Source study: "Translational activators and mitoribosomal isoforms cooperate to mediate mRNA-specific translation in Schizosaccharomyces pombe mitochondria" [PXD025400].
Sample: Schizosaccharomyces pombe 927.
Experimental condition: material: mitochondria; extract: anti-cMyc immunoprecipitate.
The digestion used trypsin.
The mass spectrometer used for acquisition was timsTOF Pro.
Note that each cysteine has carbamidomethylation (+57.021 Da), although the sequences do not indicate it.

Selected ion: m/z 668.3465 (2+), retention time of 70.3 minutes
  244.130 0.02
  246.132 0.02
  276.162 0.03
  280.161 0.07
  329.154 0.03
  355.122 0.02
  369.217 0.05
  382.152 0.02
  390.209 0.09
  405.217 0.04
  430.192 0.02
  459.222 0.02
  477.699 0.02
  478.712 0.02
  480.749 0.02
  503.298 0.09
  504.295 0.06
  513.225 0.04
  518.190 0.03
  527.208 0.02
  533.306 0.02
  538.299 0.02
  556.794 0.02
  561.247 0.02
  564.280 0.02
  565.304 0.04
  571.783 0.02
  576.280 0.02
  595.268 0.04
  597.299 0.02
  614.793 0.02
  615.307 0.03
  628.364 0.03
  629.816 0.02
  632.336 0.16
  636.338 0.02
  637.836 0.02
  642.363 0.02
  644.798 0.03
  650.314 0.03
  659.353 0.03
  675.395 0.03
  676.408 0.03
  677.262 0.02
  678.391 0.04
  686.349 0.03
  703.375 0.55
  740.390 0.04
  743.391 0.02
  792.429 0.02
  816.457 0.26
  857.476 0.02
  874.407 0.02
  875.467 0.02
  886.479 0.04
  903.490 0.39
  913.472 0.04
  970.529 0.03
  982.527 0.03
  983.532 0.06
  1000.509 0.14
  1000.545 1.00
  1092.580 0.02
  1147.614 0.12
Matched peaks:
m/z 390.21: y3 +QSR
m/z 503.30: y4 +I
m/z 632.34: y5 +E
m/z 703.38: y6 +A
m/z 816.46: y7 +L
m/z 903.49: y8 +S
m/z 1000.55: y9 +P
m/z 1147.61: y10 +F
m/z 982.53: y9-H2O
m/z 565.30: y10-H2O²⁺
m/z 615.31: b6-H2O
m/z 686.35: b7-H2O
m/z 659.35: prec-H2O²⁺
Likeliest peptide: TSFPSLAEIQSR 0.99
Modified residues: none; Chemical formula: C58H94N16O20; Mass error: -3.4 ppm; Explained intensity: 65%; Source protein: Lysophospholipase NTE1 (nte1, Q9USJ4); Species: Schizosaccharomyces pombe; Precursor neutral mass: 1334.678 Da